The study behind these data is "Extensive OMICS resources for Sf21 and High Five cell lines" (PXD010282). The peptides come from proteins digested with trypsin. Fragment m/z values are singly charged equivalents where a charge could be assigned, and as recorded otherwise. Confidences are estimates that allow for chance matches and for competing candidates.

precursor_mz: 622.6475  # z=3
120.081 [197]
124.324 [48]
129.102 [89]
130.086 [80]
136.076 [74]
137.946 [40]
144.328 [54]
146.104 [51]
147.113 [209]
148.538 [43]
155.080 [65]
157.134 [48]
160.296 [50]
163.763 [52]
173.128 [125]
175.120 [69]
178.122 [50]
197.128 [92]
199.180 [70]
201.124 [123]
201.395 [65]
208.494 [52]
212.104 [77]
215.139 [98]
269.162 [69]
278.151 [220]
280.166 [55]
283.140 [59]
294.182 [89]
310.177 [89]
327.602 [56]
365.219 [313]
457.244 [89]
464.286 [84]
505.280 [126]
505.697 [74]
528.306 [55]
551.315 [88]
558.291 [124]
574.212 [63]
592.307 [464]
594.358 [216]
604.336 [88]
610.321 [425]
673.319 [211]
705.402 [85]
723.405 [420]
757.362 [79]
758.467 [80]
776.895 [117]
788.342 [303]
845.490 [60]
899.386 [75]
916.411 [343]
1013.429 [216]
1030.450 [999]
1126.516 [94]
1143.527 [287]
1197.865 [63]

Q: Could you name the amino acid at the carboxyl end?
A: Lysine (K).

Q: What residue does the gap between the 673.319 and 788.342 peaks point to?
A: They sit 115.023 apart, and that matches aspartate (D) (residue mass 115.027).

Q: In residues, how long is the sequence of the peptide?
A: Its length is 17 residues.

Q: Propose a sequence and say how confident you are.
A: {"LSGGPPTLINQDDTFYK": "firm, 99%"}

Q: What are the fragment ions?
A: 1030.450: y8, 592.307: b7-18, 610.321: b7, 723.405: b8, 916.411: y7, 788.342: y6, 1143.527: y9, 1013.429: y8-17, 673.319: y5, 147.113: y1, 120.081: Imm-F, 173.128: a2, 558.291: y4, 201.124: b2, 215.139: int. TL, 1126.516: y9-17, 197.128: int. TL-18, 457.244: y3, 310.177: y2, 129.102: y1-18, 705.402: b8-18, 130.086: y1-17, 212.104: int. GGP, 899.386: y7-17, 136.076: Imm-Y, 155.080: int. GP

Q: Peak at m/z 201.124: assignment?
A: The ion observed at m/z 201.124 is b2. It represents the first 2 residues (LS), charge 1+.

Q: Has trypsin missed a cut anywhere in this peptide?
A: Count: 0.

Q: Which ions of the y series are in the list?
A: y1, y2, y3, y4, y5, y6, y7, y8 and y9.

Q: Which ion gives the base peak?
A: You are looking at y8 at m/z 1030.450, which corresponds to the last 8 residues (NQDDTFYK), charge 1+.